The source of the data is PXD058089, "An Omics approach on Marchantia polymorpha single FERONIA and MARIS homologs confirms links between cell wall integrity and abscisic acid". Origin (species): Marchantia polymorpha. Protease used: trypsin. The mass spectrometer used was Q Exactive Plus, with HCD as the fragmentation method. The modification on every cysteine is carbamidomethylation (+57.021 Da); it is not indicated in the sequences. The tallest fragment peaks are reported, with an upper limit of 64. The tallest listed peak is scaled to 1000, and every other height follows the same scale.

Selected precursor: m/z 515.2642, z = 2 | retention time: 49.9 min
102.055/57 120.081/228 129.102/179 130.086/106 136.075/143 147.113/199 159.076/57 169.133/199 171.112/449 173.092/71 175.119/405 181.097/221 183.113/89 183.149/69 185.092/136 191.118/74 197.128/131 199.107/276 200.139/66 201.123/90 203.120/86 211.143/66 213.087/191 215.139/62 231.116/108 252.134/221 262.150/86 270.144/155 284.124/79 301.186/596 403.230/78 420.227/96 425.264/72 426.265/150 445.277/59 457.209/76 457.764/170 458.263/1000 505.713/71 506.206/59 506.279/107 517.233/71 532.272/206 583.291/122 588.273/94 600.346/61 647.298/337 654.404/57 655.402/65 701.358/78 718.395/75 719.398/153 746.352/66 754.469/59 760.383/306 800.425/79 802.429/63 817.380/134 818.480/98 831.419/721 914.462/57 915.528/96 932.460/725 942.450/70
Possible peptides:
#1 PTALDEIDR	99%
PTMs: none
Molecular formula: C43H72N12O17
Monoisotopic mass: 1028.5138 Da
Bond coverage: 7 of 8
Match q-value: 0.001
Annotation: immonium E (102.055), a2 (171.112), y1 (175.119), b2-H2O (181.097), b2 (199.107), b3-H2O (252.134), b3 (270.144), y3 (403.230), y4 (532.272), y5 (647.298), y6 (760.383), y7 (831.419), y8-H2O (914.462), y8 (932.460)